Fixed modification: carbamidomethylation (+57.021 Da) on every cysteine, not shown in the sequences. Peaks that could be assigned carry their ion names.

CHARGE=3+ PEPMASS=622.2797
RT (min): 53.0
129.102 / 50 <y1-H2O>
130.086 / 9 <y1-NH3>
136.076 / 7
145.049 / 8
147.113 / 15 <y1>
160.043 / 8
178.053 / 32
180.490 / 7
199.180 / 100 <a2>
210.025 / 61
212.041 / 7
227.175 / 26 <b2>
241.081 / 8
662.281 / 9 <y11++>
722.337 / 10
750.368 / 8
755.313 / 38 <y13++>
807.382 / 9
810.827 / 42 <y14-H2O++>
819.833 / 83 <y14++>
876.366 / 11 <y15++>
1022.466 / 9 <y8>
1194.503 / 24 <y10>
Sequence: LIEGEEGDEEMNRSEK (prob. 90%)
Formula: C74H121N21O33S
Cleavages seen: 7 of 15
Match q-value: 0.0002
Precursor neutral mass: 1863.817 Da
Residues the ladder does not order: G4-E5, G7-D8, E9-E15

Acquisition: Origin (species): Arabidopsis thaliana. Sample details: strain: Col-0; material: flower buds. For digestion, trypsin was used. Instrument of acquisition: Q Exactive.